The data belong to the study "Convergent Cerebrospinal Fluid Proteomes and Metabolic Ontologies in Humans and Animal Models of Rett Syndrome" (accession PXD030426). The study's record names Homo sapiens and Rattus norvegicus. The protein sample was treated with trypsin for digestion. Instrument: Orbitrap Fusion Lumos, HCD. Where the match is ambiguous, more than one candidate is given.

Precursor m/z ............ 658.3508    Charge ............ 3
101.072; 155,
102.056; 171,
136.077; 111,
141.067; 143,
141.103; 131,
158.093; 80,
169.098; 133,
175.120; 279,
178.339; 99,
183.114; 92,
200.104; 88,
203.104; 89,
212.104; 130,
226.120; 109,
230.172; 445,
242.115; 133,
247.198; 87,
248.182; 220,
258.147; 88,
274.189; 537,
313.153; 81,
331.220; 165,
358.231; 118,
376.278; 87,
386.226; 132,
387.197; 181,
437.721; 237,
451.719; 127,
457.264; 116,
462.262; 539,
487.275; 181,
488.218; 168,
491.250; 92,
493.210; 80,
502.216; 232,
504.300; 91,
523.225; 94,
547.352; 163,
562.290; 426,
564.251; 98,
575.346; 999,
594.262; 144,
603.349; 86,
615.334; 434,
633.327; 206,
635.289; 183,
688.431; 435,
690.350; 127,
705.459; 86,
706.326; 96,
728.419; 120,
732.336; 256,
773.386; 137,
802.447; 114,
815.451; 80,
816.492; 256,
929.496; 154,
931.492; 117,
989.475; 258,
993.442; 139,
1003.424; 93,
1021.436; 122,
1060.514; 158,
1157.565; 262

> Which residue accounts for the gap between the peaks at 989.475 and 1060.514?
The difference is 71.039, which corresponds to alanine (A), residue mass 71.037.

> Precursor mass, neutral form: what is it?
Mass (neutral) 1972.031 Da, computed as (m/z − 1.00728) × 3.

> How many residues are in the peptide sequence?
16 amino acid residues.

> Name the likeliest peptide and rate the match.
[TMT6plex]-TMLLQPAGSLGSYSYR [almost certain]

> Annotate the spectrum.
101.072 is Q immonium, 136.077 is Y immonium, 158.093 is y1-NH3, 175.120 is y1, 226.120 is internal PAG, 230.172 is cleaved tag, 258.147 is internal GSL, 313.153 is internal PAGS, 331.220 is b1, 462.262 is b2, 547.352 is a3, 575.346 is b3, 688.431 is b4, 732.336 is y6, 816.492 is b5, 989.475 is y9, 1060.514 is y10, 1157.565 is y11